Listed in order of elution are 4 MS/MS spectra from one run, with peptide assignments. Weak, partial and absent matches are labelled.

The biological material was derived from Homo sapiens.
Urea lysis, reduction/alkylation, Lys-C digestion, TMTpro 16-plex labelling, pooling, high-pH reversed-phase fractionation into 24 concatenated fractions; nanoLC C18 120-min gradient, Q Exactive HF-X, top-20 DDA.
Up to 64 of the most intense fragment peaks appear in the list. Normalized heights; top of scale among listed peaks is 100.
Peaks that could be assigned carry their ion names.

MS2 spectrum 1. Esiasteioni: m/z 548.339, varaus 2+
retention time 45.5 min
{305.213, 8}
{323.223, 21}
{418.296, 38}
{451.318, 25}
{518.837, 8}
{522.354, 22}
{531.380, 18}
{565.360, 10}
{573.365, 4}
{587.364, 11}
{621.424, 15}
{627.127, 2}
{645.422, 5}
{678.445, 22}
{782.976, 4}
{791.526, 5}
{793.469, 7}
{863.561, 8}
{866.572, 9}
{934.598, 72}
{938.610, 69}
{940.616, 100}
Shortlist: not identified

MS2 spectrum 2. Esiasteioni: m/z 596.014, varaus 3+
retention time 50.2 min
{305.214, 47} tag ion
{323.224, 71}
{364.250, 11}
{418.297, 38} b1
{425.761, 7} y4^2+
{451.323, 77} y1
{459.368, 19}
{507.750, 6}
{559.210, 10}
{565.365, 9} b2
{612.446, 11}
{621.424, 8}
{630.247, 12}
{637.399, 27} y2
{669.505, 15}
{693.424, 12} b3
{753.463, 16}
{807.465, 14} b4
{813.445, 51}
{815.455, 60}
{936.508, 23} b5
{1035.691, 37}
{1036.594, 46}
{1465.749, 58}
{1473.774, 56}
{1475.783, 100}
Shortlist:
1. (tmtpro)-IFQNEGRWK(tmtpro) - 98%
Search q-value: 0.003

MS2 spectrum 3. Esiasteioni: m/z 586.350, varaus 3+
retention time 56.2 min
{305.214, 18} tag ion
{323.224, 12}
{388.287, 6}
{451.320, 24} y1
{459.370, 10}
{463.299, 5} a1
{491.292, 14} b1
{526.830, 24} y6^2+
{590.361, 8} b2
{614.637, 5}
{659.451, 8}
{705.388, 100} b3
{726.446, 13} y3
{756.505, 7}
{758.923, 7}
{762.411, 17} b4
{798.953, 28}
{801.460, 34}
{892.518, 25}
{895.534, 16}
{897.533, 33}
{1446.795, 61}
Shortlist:
1. (tmtpro)-WVDGIRQFK(tmtpro) - 95%
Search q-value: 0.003

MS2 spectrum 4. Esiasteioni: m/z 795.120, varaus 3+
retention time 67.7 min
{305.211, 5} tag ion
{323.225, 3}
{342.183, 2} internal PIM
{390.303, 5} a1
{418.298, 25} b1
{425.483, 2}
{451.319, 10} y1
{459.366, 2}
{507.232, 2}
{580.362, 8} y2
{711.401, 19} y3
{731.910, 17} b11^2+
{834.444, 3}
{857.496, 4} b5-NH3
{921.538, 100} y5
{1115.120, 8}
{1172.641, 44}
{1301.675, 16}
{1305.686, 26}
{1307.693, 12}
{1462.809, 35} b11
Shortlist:
1. (tmtpro)-LWGGRFVGAVDPIMEK(tmtpro) - 90%
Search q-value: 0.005